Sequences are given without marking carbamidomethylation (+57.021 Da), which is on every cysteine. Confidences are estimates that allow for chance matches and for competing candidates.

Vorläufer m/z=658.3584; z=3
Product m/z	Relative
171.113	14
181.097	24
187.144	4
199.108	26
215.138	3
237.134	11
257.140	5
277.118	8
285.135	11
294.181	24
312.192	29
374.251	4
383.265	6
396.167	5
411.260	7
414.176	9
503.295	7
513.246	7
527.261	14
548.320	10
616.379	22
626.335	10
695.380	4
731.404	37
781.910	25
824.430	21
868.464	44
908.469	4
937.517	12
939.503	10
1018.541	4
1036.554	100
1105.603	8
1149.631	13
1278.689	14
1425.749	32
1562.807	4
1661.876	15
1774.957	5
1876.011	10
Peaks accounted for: 374.251 -> y3 +RAK, 503.295 -> y4 +E, 616.379 -> y5 +I, 731.404 -> y6 +D, 868.464 -> y7 +H, 939.503 -> y8 +A, 1036.554 -> y9 +P, 1149.631 -> y10 +I, 1278.689 -> y11 +E, 1425.749 -> y12 +F, 1562.807 -> y13 +H, 781.910 -> y13^2, 1661.876 -> y14 +V, 1774.957 -> y15 +I, 1876.011 -> y16 +T, 199.108 -> b2 +PT, 312.192 -> b3 +I, 411.260 -> b4 +V, 548.320 -> b5 +H, 824.430 -> b7 +FE, 937.517 -> b8 +I, 1105.603 -> b10 +PA, 1018.541 -> y9-H2O, 181.097 -> b2-H2O, 294.181 -> b3-H2O, 171.113 -> a2, 383.265 -> a4, 187.144 -> internal TI-CO, 215.138 -> internal TI, 237.134 -> internal VH, 257.140 -> internal HF-CO, 277.118 -> internal FE, 285.135 -> internal HF, 396.167 -> internal HFE-H2O, 414.176 -> internal HFE, 513.246 -> internal VHFE, 527.261 -> internal HFEI
Candidate: PTIVHFEIPAHDIERAK
Confidence in the match: 0.99
Mods: none
Molecular formula: C90H141N25O25
Theoretical neutral mass: 1972.0530 Da
Intensity explained: 97%
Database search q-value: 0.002
Observed mass: 1972.053 Da
Order not shown by the fragments: R15-K17

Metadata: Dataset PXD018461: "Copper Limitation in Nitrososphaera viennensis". The sample originates from Nitrososphaera viennensis EN76. Sample details: strain: EN76; material: cells; treatment: copper limitation (TETA chelator); time: 13 days; extract: TRIzol protein extract. The protein sample was treated with trypsin for digestion. These spectra were measured on Q Exactive Plus. Peaks come from MaxQuant's processed lists, in which most multiply charged fragments are given as 1+.